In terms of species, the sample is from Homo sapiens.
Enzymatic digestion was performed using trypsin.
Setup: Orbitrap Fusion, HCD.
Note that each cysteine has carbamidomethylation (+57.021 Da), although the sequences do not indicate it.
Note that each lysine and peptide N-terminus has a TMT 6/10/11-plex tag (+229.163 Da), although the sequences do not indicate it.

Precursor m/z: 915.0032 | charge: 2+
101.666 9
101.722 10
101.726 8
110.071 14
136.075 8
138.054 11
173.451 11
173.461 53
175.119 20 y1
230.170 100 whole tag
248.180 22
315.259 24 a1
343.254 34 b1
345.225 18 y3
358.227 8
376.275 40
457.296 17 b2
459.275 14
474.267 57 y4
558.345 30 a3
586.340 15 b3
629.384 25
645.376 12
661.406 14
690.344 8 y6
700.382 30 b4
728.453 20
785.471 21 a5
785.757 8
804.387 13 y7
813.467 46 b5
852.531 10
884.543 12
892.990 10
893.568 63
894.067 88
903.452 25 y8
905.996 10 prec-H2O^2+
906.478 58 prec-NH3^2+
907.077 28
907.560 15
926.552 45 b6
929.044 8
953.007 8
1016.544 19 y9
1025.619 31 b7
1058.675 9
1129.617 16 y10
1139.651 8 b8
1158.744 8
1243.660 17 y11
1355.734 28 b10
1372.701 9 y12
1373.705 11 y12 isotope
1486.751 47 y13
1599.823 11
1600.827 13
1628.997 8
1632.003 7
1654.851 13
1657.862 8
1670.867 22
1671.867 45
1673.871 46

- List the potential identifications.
  INENLIVNTDELGR (0.99)

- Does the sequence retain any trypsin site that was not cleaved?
  Missed sites: 0.

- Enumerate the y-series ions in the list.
  y1, y3, y4, y6, y7, y8, y9, y10, y11, y12 and y13.

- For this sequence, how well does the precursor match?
  The m/z calculates to 915.0019, so the error is +1.4 ppm.